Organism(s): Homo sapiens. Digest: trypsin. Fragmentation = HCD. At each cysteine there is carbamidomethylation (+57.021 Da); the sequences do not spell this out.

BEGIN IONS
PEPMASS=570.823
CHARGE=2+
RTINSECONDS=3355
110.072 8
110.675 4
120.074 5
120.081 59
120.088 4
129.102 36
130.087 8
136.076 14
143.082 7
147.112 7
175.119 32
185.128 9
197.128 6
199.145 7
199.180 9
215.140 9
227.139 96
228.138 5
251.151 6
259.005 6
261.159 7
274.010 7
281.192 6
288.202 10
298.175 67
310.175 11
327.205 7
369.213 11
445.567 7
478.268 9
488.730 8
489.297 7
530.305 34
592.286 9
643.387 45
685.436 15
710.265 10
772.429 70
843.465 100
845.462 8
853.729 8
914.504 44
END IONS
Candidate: [Acetyl]-ALAAELNQLR [99%]
Elemental formula: C49H85N15O16 | Calculated monoisotopic mass: 1139.6299 Da | Intensity explained: 64% | Protein: Glial fibrillary acidic protein (GFAP, P14136) | Protein's organism: Homo sapiens | Measured neutral mass: 1139.631 Da
Ion assignments: 143.082 AA internal; 175.119 y1; 185.128 LA internal; 199.145 a2; 227.139 b2; 288.202 y2; 298.175 b3; 369.213 b4; 530.305 y4; 643.387 y5; 772.429 y6; 843.465 y7; 914.504 y8